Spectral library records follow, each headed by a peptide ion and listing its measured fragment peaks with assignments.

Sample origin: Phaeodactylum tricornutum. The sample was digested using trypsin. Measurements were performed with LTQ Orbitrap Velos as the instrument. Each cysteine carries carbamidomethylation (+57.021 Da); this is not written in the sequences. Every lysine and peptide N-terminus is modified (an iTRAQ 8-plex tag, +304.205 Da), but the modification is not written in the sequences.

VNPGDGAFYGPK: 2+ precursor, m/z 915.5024
127.086 6 int. PG-CO
136.076 12 Y immonium
139.087 13
141.094 19
142.102 2
143.101 22
145.109 23
147.109 20
149.117 14
155.081 9 int. PG
157.097 8
158.081 3
159.104 7
160.088 2
161.110 15
163.098 2
163.111 7
165.117 5
175.118 5
188.153 3
201.183 57
203.183 29
205.190 17
219.194 36
221.194 16
223.201 10
227.140 5
233.133 4
258.127 4
270.108 12 int. PGD
276.138 3
283.143 3
284.164 3
284.181 2
300.137 4
301.186 3
304.226 11
305.209 36 cleaved tag
327.129 11 int. PGDG
328.177 3
330.186 5
370.171 10
376.283 23 a1
380.158 3
383.191 3
385.197 4
387.206 7
398.167 11 int. PGDGA
403.271 5
404.277 100 b1
433.276 2
450.168 3
451.313 20 y1
464.246 6
473.298 8
484.227 3
490.327 17 a2
495.182 8
512.209 4
517.244 7
517.319 5
518.320 99 b2
527.218 4
545.233 5 int. PGDGAF
547.362 3
548.247 2
548.367 43 y2
550.274 6
562.265 2
587.388 3
604.381 3
605.389 40 y3
606.385 5
615.377 5 b3
626.257 3
659.277 4
672.393 3 b4
680.307 8
697.329 2
708.296 3
739.383 4
747.313 2
768.454 18 y4
787.420 17 b5
800.459 3
825.382 2
844.444 8 b6
887.484 8
1008.481 8
1034.547 5 a8
1043.577 7 y7
1062.553 12 b8
1122.522 3
1215.622 4 y9
1225.615 4 b9
1282.629 3 b10
1312.675 12 y10
1427.725 3
1525.774 4
1526.811 4
Certainty: 0.99